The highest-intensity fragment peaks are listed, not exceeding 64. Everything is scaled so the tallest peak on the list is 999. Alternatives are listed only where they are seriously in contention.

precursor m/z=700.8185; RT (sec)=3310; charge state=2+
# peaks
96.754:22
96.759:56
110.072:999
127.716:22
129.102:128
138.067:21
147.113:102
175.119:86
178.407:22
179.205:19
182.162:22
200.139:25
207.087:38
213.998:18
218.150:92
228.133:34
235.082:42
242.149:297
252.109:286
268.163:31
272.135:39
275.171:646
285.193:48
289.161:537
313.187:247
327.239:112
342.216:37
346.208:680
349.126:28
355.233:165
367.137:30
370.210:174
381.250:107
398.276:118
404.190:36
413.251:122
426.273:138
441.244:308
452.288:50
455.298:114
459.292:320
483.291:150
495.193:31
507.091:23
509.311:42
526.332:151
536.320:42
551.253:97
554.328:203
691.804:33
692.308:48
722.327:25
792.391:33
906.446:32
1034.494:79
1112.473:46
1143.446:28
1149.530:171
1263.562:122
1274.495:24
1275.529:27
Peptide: HNDQNLQFDNR - 99%
Elemental formula: C57H85N21O21 | Precursor error: -0.3 ppm | Matched intensity: 36% | Cleavages seen: 10 of 10 | Measured neutral mass: 1399.622 Da
Peak annotations:
m/z 110.072: imm H
m/z 175.119: y1
m/z 235.082: b2-NH3
m/z 252.109: b2
m/z 272.135: y2-NH3
m/z 289.161: y2
m/z 349.126: b3-H2O
m/z 367.137: b3
m/z 404.190: y3
m/z 495.193: b4
m/z 551.253: y4
m/z 691.804: parent-H2O++
m/z 692.308: parent-NH3++
m/z 722.327: b6
m/z 792.391: y6
m/z 906.446: y7
m/z 1034.494: y8
m/z 1112.473: b9
m/z 1149.530: y9
m/z 1263.562: y10

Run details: Taxonomy: Trichoplax sp. H2. Sample details: material: whole animals. Proteins were cut into peptides with trypsin. For these measurements the instrument was Q Exactive and fragmentation was done by HCD.